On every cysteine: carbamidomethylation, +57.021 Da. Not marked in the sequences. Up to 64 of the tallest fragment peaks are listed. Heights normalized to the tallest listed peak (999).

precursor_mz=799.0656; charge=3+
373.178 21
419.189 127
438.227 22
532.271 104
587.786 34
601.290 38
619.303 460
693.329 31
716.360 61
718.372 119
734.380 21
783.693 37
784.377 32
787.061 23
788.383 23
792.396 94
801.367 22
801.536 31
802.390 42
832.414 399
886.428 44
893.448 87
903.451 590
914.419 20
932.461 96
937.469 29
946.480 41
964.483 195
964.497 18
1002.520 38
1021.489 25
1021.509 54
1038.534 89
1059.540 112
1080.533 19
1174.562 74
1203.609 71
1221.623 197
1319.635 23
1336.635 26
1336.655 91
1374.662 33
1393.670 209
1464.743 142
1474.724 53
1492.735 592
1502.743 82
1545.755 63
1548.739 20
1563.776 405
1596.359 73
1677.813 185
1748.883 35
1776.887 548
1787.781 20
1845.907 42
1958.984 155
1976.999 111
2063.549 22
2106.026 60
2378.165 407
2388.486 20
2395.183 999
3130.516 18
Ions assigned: 419.189: y3; 438.227: b9-H2O++; 532.271: y4; 587.786: y11++; 601.290: y5-H2O; 619.303: y5; 693.329: b7; 716.360: y13++; 718.372: y6; 792.396: b8; 802.390: y15++; 832.414: y7; 886.428: y8-NH3; 893.448: b9; 903.451: y8; 932.461: b19++; 937.469: y18++; 946.480: b10-H2O; 964.483: b10; 1002.520: y9; 1021.509: b11; 1059.540: y10; 1174.562: y11; 1203.609: b12-H2O; 1221.623: b12; 1336.655: b13; 1393.670: b14; 1464.743: a15; 1474.724: b15-H2O; 1492.735: b15; 1502.743: y14; 1545.755: b16-H2O; 1563.776: b16; 1677.813: b17; 1748.883: a18; 1776.887: b18; 1845.907: b19-H2O; 1958.984: b20-H2O; 1976.999: b20; 2106.026: b21; 2395.183: prec
Leading candidate: HVGDLGNVTAGK(lac)DGVANVSIEDR
Estimated confidence: 90%
Formula: C99H163N31O38 | Precursor mass error: -1.1 ppm | Organism: Mus musculus | Observed mass: 2394.175 Da | Order taken from the database: H1-L5, G6-N7, D22-R23

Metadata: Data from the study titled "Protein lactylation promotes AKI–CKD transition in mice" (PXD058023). The sample is from Mus musculus. Sample conditions: material: kidney. The digest was prepared with trypsin. Measurements were performed with timsTOF Pro as the instrument. Fragments with a clear isotope pattern were recalculated as singly charged ions.